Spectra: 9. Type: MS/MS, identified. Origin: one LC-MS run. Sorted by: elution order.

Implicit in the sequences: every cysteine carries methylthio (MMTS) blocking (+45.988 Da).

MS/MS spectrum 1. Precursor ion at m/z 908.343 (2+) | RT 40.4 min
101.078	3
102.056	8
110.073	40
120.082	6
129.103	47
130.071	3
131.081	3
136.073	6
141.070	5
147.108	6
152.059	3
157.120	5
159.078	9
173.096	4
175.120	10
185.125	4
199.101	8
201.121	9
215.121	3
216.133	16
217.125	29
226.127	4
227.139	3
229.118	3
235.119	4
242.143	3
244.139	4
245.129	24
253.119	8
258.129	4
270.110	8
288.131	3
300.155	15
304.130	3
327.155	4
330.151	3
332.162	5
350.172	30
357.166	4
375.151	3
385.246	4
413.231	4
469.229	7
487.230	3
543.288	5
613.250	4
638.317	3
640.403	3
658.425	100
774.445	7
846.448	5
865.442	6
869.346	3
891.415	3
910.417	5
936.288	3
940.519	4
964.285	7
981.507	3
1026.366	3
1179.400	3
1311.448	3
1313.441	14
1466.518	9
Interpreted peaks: immonium E at 102.056, immonium H at 110.073, immonium F at 120.082, a2 at 131.081, b2 at 159.078, y2 at 253.119, b3-H2O at 270.110, y3-H2O at 332.162, y3 at 350.172, b4 at 375.151, y4 at 487.230, y9 at 1026.366, b13-H2O at 1311.448, y12 at 1313.441, b14 at 1466.518
Peptide call: ASESKGDDDCTSSHPFS
Conf.: 0.90
Competing matches: n/a
Observed mass: 1814.671 Da

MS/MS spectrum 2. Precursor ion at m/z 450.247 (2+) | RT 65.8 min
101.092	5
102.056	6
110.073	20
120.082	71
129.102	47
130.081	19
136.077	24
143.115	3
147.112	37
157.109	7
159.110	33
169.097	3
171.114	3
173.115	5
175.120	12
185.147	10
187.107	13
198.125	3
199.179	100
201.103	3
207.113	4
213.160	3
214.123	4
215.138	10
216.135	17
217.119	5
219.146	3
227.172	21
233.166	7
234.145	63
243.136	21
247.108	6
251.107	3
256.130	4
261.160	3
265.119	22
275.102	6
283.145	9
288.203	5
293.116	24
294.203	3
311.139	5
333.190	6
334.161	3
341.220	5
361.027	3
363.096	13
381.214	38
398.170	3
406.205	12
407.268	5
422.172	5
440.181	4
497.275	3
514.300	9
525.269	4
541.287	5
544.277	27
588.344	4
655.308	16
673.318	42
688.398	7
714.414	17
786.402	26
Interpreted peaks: immonium E at 102.056, immonium F at 120.082, y1-H2O at 129.102, immonium Y at 136.077, y1 at 147.112, a2 at 199.179, LE-CO internal at 215.138, y2-H2O at 216.135, y2-NH3 at 217.119, b2 at 227.172, y2 at 234.145, LE internal at 243.136, EY-CO internal at 265.119, EY-H2O internal at 275.102, YF-CO internal at 283.145, EY internal at 293.116, YF internal at 311.139, y3 at 381.214, YFS internal at 398.170, EYF-H2O internal at 422.172, EYF internal at 440.181, y4 at 544.277, y5-H2O at 655.308, y5 at 673.318, y6 at 786.402
Peptide call: LLEYFSK
Conf.: 0.99
Competing matches: n/a
Observed mass: 898.479 Da

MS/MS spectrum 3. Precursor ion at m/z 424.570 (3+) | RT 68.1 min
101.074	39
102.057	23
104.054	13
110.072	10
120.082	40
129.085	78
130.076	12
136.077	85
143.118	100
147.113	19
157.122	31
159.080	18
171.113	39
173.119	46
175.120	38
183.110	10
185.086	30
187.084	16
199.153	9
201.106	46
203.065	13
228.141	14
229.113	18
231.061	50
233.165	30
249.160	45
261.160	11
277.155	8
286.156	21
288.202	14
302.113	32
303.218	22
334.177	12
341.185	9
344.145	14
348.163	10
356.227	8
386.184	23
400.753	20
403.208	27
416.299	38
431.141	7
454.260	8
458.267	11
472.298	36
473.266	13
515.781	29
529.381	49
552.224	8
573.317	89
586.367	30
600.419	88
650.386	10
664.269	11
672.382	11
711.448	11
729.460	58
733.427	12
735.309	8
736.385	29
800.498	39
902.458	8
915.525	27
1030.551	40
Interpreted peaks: y1 at 147.113, LDD internal at 344.145, y6-H2O++ at 356.227, y7++ at 400.753, y3 at 416.299, DDAE internal at 431.141, y8++ at 458.267, y9++ at 515.781, y4 at 529.381, y5 at 600.419, y6-H2O at 711.448, y6 at 729.460, y7 at 800.498, y8 at 915.525, y9 at 1030.551
Peptide call: AGLDDAEALIRK
Conf.: 0.99
Competing matches: n/a
Observed mass: 1270.688 Da
Likely also present: LYGLPMR, 2+, precursor 425.24. Ions: y1 at 175.120, b2 at 277.155, b3 at 334.177, y3 at 403.208, y5 at 573.317, y6 at 736.385

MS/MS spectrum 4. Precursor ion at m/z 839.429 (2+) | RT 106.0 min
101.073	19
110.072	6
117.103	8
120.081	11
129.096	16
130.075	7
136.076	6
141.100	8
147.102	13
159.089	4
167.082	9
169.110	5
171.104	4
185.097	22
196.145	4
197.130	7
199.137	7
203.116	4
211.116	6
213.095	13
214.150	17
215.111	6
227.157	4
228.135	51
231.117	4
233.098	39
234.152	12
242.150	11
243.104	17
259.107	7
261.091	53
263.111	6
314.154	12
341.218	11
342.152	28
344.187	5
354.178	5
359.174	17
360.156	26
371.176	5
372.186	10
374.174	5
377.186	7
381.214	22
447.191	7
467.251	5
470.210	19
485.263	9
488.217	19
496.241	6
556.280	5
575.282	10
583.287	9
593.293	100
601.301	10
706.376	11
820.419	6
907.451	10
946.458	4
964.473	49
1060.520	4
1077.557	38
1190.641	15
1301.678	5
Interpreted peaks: immonium F at 120.081, VQ internal at 228.135, MV internal at 231.117, a2 at 233.098, QI internal at 242.150, b2 at 261.091, VQI internal at 341.218, b3-H2O at 342.152, MVQ internal at 359.174, b3 at 360.156, LGSN internal at 372.186, y3 at 381.214, PDFS internal at 447.191, b4-H2O at 470.210, b4 at 488.217, y4 at 496.241, y5-H2O at 575.282, b5-H2O at 583.287, y5 at 593.293, b5 at 601.301, y6 at 706.376, y7 at 820.419, y8 at 907.451, y9-H2O at 946.458, y9 at 964.473, y10 at 1077.557, y11 at 1190.641, y12-NH3 at 1301.678
Peptide call: EMVQILGSNLPDFSK
Conf.: 0.99
Competing matches: n/a
Observed mass: 1676.843 Da

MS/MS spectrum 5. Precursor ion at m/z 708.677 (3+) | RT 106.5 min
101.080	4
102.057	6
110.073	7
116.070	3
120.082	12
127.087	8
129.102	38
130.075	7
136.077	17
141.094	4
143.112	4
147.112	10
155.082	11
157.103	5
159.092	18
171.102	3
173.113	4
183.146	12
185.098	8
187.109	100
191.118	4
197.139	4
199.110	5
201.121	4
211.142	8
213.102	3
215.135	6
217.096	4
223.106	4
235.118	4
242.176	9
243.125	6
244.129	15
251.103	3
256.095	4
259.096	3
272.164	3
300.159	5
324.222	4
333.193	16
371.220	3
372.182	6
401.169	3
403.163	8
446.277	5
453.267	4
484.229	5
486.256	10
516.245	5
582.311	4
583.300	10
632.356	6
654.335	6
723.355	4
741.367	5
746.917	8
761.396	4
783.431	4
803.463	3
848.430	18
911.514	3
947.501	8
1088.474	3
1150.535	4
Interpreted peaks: immonium E at 102.057, immonium H at 110.073, immonium F at 120.082, y1-H2O at 129.102, immonium Y at 136.077, y1 at 147.112, immonium W at 159.092, a2 at 191.118, y2 at 333.193, SEW internal at 403.163, y3 at 446.277, b4 at 484.229, SEWL internal at 516.245, b5 at 583.300, y4 at 632.356, b6 at 654.335, b7-H2O at 723.355, b7 at 741.367, y5 at 761.396, y6 at 848.430, y7 at 947.501, b10-H2O at 1088.474
Peptide call: AFQHVASYDSAVSEWLWK
Conf.: 0.99
Competing matches: n/a
Observed mass: 2123.009 Da

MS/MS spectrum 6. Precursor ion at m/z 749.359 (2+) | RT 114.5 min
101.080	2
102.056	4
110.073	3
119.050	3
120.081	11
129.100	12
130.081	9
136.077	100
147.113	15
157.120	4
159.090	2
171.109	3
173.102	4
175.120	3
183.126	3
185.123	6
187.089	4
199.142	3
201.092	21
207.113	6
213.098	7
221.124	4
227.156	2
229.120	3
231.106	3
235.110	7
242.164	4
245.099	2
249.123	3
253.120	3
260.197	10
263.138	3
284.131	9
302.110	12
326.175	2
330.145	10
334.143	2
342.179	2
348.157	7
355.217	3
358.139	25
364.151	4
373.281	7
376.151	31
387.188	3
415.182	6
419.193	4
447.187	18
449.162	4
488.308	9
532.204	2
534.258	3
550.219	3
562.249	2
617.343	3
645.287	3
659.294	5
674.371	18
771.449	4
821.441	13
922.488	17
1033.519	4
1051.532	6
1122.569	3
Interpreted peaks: immonium E at 102.056, immonium F at 120.081, immonium Y at 136.077, y1 at 147.113, YA-CO internal at 207.113, DL internal at 229.120, YA internal at 235.110, TF internal at 249.123, y2 at 260.197, a3 at 348.157, b3-H2O at 358.139, YAE internal at 364.151, y3 at 373.281, b3 at 376.151, GEDL internal at 415.182, a4 at 419.193, b4 at 447.187, y4 at 488.308, y6 at 674.371, y7 at 821.441, y8 at 922.488, y9-H2O at 1033.519, y9 at 1051.532, y10 at 1122.569
Peptide call: [Gln->pyro-Glu]-QTYAETFGEDLLK
Conf.: 0.99
Competing matches: n/a
Observed mass: 1496.703 Da

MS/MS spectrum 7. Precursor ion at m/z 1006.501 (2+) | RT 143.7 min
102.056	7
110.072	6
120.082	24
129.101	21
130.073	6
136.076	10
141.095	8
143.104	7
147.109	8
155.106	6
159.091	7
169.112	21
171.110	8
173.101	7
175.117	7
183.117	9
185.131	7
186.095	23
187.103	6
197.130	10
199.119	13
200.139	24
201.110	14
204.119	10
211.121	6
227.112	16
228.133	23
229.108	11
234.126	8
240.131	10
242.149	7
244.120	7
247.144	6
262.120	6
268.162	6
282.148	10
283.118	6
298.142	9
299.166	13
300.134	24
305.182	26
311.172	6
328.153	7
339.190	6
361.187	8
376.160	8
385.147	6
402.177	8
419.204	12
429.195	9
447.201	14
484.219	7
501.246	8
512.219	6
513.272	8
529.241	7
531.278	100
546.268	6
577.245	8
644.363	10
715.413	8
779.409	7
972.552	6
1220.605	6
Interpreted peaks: immonium E at 102.056, immonium F at 120.082, y1-H2O at 129.101, b3 at 300.134, y3 at 305.182, PET internal at 328.153, NFV internal at 361.187, NNF internal at 376.160, a4 at 419.204, b4 at 447.201, y5-H2O at 513.272, b5-NH3 at 529.241, y5 at 531.278, b5 at 546.268, y6 at 644.363, y12 at 1220.605
Peptide call: ANNFVFVSGCLGLIPETGK
Conf.: 0.90
Competing matches: n/a
Observed mass: 2010.987 Da

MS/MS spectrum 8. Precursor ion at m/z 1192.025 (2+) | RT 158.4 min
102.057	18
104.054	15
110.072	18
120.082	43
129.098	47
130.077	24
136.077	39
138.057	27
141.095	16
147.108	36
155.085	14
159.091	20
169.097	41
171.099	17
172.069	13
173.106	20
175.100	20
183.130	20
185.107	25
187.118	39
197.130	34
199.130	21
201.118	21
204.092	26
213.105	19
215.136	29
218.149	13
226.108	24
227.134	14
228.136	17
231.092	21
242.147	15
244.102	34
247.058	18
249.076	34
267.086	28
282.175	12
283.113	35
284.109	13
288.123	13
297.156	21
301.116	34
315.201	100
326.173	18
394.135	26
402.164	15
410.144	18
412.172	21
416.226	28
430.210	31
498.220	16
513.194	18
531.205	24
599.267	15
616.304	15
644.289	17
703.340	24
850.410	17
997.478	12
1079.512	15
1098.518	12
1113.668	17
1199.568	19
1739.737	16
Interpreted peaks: immonium F at 120.082, immonium W at 159.091, b2-H2O at 197.130, b2 at 215.136, y2 at 218.149, y3 at 315.201, b3-H2O at 326.173, b5-NH3 at 498.220, y5 at 616.304, b6 at 644.289, y6 at 703.340, y7 at 850.410, y8 at 997.478, y9 at 1098.518, y10 at 1199.568, y14 at 1739.737
Peptide call: ITEGNEPCFFTTFFSWDPAK
Conf.: 0.99
Competing matches: n/a
Observed mass: 2382.035 Da

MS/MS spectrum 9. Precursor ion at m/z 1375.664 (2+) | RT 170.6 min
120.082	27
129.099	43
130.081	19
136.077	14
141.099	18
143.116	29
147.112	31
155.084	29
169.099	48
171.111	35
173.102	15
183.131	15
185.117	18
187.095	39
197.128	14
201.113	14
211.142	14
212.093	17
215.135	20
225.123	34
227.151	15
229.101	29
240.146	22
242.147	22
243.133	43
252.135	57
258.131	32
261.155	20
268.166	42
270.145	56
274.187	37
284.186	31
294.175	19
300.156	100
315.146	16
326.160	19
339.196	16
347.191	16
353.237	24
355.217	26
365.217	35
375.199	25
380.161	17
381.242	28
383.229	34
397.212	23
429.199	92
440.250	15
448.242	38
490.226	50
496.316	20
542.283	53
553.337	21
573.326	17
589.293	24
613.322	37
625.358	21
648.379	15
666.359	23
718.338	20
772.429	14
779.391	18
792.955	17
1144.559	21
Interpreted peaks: immonium Y at 136.077, y1 at 147.112, b2-H2O at 225.123, b2 at 243.133, b3 at 300.156, y3 at 347.191, b4 at 429.199, y4 at 448.242, b5 at 542.283, b6 at 613.322
Peptide call: [Acetyl]-SIGEIASTYACLILHDDDIAITAEK
Conf.: 0.90
Competing matches: n/a
Observed mass: 2749.313 Da

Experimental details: The biological source of the sample is Solanum tuberosum. Experimental condition: material: tuber tissue. Proteins were subjected to digestion with trypsin. Instrument = Q Exactive.